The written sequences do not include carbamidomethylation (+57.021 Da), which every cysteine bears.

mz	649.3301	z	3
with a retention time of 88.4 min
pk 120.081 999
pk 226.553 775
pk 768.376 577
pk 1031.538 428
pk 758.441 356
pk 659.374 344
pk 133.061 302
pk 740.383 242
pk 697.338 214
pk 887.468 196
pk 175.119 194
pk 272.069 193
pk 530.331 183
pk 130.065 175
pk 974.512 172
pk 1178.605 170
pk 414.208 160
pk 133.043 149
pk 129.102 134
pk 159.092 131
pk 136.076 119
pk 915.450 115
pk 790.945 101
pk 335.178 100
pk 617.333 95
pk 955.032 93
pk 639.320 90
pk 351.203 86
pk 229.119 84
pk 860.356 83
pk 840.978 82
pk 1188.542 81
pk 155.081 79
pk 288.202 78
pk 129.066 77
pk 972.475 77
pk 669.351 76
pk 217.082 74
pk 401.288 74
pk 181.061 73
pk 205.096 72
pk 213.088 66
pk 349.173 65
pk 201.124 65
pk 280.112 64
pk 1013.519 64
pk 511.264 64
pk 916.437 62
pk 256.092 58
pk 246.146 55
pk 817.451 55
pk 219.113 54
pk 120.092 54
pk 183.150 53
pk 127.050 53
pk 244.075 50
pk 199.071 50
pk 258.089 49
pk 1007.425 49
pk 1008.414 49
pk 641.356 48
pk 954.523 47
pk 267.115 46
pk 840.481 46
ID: RQEPWAFGSEVEEILR
Match confidence: near certain, 99%
Modified residues: none; Theoretical neutral mass: 1944.9694 Da; Precursor error: -0.5 ppm; Backbone bonds with an ion: 13 of 15; Protein: Family 31 glycosyl hydrolase, alpha-glucosidase (Ferpe_1831, H9UED9); Organism: Fervidobacterium pennivorans; Measured neutral mass: 1944.968 Da; Order not shown by the fragments: R1-E3
Labelled peaks: 175.119 is y1 +R; 288.202 is y2 +L; 401.288 is y3 +I; 530.331 is y4 +E; 659.374 is y5 +E; 758.441 is y6 +V; 887.468 is y7 +E; 974.512 is y8 +S; 1031.538 is y9 +G; 1178.605 is y10 +F; 414.208 is b3 +RQE; 511.264 is b4 +P; 697.338 is b5 +W; 349.173 is b5++; 768.376 is b6 +A; 915.450 is b7 +F; 972.475 is b8 +G; 1188.542 is b10 +SE; 641.356 is y5-H2O; 1013.519 is y9-H2O; 669.351 is a5; 740.383 is a6; 199.071 is internal SE-H2O; 201.124 is internal EV-CO; 205.096 is internal FG; 217.082 is internal SE; 219.113 is internal AF; 229.119 is internal EV; 120.081 is Imm-F; 159.092 is Imm-W

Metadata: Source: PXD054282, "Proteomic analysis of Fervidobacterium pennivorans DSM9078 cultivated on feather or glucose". Origin (species): Fervidobacterium pennivorans DSM 9078. Recorded for this sample: strain: DSM 9078; genome: CP003260. The proteins had been digested by trypsin. Spectra from Orbitrap Exploris 480.